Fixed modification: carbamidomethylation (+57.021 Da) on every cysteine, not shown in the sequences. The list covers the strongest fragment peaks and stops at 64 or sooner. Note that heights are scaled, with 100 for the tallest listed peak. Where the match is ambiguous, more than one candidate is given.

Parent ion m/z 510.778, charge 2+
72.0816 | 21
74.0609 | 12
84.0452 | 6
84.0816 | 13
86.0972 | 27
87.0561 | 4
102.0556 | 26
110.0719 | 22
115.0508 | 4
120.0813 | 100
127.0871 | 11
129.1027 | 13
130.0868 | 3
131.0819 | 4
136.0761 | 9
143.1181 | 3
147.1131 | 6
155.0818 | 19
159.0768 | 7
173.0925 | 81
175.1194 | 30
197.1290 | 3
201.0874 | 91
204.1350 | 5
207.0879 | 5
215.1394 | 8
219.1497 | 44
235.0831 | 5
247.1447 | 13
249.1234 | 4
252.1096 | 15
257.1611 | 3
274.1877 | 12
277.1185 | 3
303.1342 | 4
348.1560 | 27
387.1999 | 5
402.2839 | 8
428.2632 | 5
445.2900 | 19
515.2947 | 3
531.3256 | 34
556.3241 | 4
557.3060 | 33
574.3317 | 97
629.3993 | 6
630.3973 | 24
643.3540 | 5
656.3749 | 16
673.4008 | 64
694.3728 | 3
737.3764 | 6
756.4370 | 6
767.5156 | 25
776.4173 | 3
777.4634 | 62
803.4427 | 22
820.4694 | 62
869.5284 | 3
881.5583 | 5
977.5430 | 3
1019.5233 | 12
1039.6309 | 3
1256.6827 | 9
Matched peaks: 175.1194 (y1), 274.1877 (y2), 445.2900 (y3), 574.3317 (y4), 673.4008 (y5), 820.4694 (y6), 201.0874 (b2), 348.1560 (b3), 257.1611 (y2-NH3), 428.2632 (y3-NH3), 556.3241 (y4-H2O), 557.3060 (y4-NH3), 656.3749 (y5-NH3), 803.4427 (y6-NH3), 173.0925 (a2), 219.1497 (FV-CO internal), 247.1447 (FV internal), 249.1234 (EF-CO internal), 277.1185 (EF internal), 72.0816 (immonium V), 84.0452 (immonium E-H2O), 102.0556 (immonium E), 120.0813 (immonium F)
Best candidate: AEFVEK(+43.01)VR (0.90)
Calculated mass: 1019.5400 Da; Explained intensity: 65%; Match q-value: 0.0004; Observed mass: 1019.541 Da; Order taken from the database: A1-E2

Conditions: Sampled organism(s): Enterobacter cloacae. Recorded for this sample: strain: ATCC 23355; material: cell lysate; extract: streptavidin enrichment of click-labelled proteins. Peptides were generated by digestion with trypsin. Instrument | Q Exactive Plus. Peaks come from MaxQuant's processed lists, in which most multiply charged fragments are given as 1+.